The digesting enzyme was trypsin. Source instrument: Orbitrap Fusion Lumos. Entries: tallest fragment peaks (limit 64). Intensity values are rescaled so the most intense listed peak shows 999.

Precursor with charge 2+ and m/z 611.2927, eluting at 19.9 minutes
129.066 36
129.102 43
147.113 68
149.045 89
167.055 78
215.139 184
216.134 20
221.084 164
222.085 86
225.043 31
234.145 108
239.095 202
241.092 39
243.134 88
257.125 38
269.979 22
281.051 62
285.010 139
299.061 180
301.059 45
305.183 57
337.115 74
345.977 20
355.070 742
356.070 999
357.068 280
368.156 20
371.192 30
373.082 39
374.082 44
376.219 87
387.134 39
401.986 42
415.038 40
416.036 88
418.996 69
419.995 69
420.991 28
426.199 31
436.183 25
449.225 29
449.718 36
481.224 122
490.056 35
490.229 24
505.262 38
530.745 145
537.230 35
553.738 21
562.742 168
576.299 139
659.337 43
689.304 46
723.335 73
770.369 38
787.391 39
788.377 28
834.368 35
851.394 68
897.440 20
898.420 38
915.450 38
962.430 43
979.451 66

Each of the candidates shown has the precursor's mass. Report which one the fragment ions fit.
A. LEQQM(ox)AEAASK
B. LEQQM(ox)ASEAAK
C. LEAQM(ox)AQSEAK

A

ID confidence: 99%
Ions assigned: 147.113 -> y1 | 234.145 -> y2 | 305.183 -> y3 | 376.219 -> y4 | 505.262 -> y5 | 576.299 -> y6 | 723.335 -> y7 | 851.394 -> y8 | 426.199 -> y8++ | 979.451 -> y9 | 490.229 -> y9++ | 243.134 -> b2 | 371.192 -> b3 | 129.102 -> y1-H2O | 216.134 -> y2-H2O | 659.337 -> y7-CH4SO | 787.391 -> y8-CH4SO | 834.368 -> y8-NH3 | 915.450 -> y9-CH4SO | 962.430 -> y9-NH3 | 481.224 -> y9-H2O++ | 215.139 -> a2